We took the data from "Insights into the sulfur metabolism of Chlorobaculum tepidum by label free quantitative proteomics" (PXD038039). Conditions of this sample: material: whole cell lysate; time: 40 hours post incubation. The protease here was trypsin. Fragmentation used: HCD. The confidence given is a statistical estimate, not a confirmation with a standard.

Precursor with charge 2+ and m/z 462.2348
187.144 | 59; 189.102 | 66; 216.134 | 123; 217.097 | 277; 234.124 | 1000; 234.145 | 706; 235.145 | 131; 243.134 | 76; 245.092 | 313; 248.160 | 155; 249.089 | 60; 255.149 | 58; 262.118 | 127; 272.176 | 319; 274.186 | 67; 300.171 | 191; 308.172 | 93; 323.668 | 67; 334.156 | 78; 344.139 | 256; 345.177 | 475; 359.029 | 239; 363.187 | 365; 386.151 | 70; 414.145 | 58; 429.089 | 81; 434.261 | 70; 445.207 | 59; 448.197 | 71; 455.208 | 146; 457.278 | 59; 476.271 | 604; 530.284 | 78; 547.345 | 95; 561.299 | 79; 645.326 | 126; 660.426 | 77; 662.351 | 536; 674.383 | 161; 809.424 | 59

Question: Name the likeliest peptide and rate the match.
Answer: NFWIESK - 99%

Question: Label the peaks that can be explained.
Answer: 216.134: y2-H2O+, 234.124: a2+, 234.145: y2+, 243.134: int IE, 245.092: b2-NH3+, 262.118: b2+, 272.176: int WI-CO, 300.171: int WI, 334.156: int FW, 345.177: y3-H2O+, 363.187: y3+, 448.197: b3+, 476.271: y4+, 645.326: y5-NH3+, 662.351: y5+, 809.424: y6+

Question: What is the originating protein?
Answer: arsenite-transporting ATPase (CT0348, Q8KFH8), residues 330 to 336.